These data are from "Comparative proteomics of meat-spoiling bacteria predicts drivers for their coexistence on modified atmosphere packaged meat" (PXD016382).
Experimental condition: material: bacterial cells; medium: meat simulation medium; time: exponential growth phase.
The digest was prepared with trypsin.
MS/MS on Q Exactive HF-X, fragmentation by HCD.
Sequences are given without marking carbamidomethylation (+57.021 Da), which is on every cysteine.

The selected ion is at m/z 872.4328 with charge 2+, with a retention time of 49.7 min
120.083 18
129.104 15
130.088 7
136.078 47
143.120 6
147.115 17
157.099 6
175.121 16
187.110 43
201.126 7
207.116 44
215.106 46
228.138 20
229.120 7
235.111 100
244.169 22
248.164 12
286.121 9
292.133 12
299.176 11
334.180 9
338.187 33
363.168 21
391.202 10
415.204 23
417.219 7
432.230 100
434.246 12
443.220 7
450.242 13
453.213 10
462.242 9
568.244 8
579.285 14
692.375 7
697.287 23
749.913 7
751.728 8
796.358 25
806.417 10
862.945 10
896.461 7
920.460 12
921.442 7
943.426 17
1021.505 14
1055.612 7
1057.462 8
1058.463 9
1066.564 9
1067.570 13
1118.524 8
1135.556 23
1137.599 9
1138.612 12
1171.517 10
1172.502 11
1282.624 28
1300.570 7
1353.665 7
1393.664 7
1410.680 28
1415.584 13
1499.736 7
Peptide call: YAVGAFNTNNLEW(+15.99)TK
Conf.: 70%
Precursor neutral mass: 1742.851 Da
Ions assigned:
  147.115 y1
  248.164 y2
  450.242 y3
  579.285 y4
  692.375 y5
  806.417 y6
  920.460 y7
  1021.505 y8
  1135.556 y9
  1282.624 y10
  1353.665 y11
  1410.680 y12
  235.111 b2
  334.180 b3
  391.202 b4
  462.242 b5
  129.104 y1-H2O
  130.088 y1-NH3
  432.230 y3-H2O
  1118.524 y9-NH3
  1393.664 y12-NH3
  207.116 a2
  434.246 a5
  157.099 int VG
  228.138 int NL
  299.176 int AVGA
  363.168 int FNT
  120.083 imm F
  136.078 imm Y